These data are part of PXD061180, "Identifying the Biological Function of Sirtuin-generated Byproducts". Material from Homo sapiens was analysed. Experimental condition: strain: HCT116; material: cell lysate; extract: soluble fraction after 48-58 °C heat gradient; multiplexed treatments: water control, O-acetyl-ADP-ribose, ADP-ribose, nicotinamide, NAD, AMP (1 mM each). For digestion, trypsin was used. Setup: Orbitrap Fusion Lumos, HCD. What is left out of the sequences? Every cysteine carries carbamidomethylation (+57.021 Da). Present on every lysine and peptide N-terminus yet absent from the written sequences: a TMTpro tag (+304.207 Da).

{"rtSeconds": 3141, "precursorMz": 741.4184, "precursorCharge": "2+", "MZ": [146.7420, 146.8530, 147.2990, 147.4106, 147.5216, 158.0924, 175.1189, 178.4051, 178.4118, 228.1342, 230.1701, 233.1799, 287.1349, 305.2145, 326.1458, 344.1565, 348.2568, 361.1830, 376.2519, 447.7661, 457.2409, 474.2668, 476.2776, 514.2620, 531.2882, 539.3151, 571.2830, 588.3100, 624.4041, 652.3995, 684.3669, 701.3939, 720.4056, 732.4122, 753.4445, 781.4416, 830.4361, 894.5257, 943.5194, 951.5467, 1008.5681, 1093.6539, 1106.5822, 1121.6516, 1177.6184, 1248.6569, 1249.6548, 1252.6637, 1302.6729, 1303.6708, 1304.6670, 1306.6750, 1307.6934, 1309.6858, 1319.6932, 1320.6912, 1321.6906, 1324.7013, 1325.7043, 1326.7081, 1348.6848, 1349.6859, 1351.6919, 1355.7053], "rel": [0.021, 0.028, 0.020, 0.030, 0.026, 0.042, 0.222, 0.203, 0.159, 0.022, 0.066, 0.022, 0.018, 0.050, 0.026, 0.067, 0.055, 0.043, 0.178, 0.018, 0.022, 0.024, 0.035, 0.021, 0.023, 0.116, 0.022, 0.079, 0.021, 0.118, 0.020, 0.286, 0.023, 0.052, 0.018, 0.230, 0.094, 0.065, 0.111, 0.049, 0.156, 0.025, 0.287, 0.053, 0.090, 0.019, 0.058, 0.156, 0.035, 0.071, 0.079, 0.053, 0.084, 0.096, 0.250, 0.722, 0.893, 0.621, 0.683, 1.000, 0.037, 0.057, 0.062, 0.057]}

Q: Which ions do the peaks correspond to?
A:
  175.12 y1 +R
  361.18 y3 +GE
  474.27 y4 +L
  531.29 y5 +G
  588.31 y6 +G
  701.39 y7 +L
  830.44 y8 +E
  943.52 y9 +L
  1106.58 y10 +Y
  376.25 b1 +A
  539.32 b2 +Y
  652.40 b3 +L
  781.44 b4 +E
  894.53 b5 +L
  951.55 b6 +G
  1008.57 b7 +G
  1121.65 b8 +L
  158.09 y1-17
  287.13 y2-17
  344.16 y3-17
  457.24 y4-17
  514.26 y5-17
  571.28 y6-17
  684.37 y7-17
  348.26 a1
  624.40 a3
  753.44 a4
  1093.65 a8
  732.41 precursor-18(2+)
  228.13 LGG internal
  305.21 intact tag

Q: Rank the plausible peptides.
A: AYLELGGLGER
Estimated confidence: confident

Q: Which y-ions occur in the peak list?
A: y1, y3, y4, y5, y6, y7, y8, y9 and y10.

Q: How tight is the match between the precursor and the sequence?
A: The theoretical m/z is 741.4178, which gives an error of +0.8 ppm.

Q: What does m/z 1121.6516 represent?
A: The peak at m/z 1121.6516 is the ion b8, which here means the first 8 residues (AYLELGGL), charge 1+.